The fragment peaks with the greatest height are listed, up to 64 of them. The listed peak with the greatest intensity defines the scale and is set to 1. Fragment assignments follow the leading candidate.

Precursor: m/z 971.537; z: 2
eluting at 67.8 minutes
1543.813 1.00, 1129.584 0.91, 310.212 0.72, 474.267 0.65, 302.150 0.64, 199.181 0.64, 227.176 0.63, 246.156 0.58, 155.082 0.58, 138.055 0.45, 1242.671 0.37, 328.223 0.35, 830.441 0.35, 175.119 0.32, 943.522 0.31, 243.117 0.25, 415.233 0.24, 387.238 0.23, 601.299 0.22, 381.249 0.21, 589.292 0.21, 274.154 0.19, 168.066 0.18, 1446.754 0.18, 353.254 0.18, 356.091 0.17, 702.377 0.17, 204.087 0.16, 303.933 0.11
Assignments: 155.08: internal PG, 175.12: y_1, 199.18: a_2, 227.18: b_2, 246.16: y_2, 302.15: internal PGF, 310.21: b_3-H2O, 328.22: b_3, 381.25: b_4-H2O, 415.23: internal PGFL, 474.27: y_4, 589.29: y_5, 601.30: internal PGFLGE, 702.38: y_6, 830.44: y_7, 943.52: y_8, 1129.58: y_10, 1242.67: y_11, 1446.75: y_13, 1543.81: y_14
Interpretation: ILTAPGFLGEIQLDVEAR
Chance of being right: 99%
Other candidates: -
Modified residues: none | Share of listed intensity explained: 83% | Bond coverage: 13 of 17 | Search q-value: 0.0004 | Source protein: C4a anaphylatoxin (LOC100059239, A0A9L0R7H5) | Position in protein: 252-269 | Protein's organism: Equus caballus | Measured neutral mass: 1941.059 Da | Termini: one end was not made by the enzyme | Residues whose order the peaks leave open: G6-F7, G9-E10, V15-E16

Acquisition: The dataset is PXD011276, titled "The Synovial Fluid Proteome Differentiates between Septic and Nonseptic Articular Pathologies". The biological source of the sample is Equus caballus. Sample conditions: material: synovial fluid; health: osteoarthritis; extract: ProteoMiner low-abundance protein enrichment, on-bead tryptic digest. Proteolytic enzyme: trypsin. Mass spectrometer: Q Exactive.